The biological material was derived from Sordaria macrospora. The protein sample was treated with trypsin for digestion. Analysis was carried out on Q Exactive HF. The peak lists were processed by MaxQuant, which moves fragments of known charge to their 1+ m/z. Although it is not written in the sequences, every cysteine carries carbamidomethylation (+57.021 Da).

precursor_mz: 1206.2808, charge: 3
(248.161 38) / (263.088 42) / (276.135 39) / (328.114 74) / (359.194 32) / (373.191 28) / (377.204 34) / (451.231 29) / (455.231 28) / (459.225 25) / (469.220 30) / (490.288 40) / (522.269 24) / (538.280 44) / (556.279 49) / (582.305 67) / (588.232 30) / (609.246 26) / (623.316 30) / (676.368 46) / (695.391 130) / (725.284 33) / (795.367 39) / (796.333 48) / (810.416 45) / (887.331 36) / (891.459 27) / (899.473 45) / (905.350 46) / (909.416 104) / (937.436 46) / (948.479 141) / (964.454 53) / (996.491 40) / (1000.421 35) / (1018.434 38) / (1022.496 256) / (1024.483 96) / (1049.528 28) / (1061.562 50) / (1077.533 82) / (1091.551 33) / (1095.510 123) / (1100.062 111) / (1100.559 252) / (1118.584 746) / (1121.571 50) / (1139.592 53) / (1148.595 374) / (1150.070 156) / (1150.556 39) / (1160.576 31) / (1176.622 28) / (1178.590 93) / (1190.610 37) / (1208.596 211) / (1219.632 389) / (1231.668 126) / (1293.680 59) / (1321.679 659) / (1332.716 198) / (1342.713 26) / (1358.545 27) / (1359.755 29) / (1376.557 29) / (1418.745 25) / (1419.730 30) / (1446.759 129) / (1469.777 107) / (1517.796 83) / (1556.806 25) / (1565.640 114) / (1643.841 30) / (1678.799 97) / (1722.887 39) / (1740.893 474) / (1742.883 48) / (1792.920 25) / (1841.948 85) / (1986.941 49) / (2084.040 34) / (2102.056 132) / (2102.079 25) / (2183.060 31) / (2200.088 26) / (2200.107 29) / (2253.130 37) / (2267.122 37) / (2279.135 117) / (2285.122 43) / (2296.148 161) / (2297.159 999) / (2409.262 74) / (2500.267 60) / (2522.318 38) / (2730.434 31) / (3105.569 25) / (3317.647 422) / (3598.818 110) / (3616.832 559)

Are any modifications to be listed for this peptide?
No, none.

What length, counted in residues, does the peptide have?
Residue count: 32.

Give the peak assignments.
internal-PDD at 328.114; y3 at 451.231; internal-PPPY at 455.231; internal-PPYT at 459.225; internal-PYHA at 469.220; internal-PSSHL at 522.269; internal-PPPYT at 556.279; internal-PYHAL at 582.305; internal-PDDPY at 588.232; internal-PSSHLT at 623.316; internal-PYHALL at 695.391; y6 at 795.367; b9 at 1024.483; y19-NH3^2 at 1091.551; b10 at 1095.510; y19^2 at 1100.062; y19^2 iso1 at 1100.559; y9 at 1118.584; y20-H2O^2 at 1139.592; y20^2 at 1148.595; b22-H2O^2 at 1190.610; b11 at 1208.596; y10 at 1219.632; a12 at 1293.680; b12 at 1321.679; y11 at 1332.716; b13 at 1418.745; y12 at 1469.777; y13 at 1556.806; y14 at 1643.841; y15-H2O at 1722.887; y15 at 1740.893; y16 at 1841.948; y18-H2O at 2084.040; y18 at 2102.056; b21-H2O at 2267.122; y20-NH3 at 2279.135; b21 at 2285.122; y20 at 2296.148; y21 at 2409.262; y22 at 2522.318; y24 at 2730.434; y27 at 3105.569; y29 at 3317.647; prec at 3616.832

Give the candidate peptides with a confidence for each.
SLVPDDPYHALLPPPYTPSSHLTPLIQSEFER - 0.99

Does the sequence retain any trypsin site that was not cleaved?
No, none.

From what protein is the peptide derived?
BCAS2 protein (SMACR_03234, A0A8S8ZWN6), residues 35 to 66.

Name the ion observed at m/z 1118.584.
m/z 1118.584: y9, the last 9 residues (PLIQSEFER), charge 1+.

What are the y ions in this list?
y3, y6, y9, y10, y11, y12, y13, y14, y15, y16, y18, y19, y20, y21, y22, y24, y27 and y29.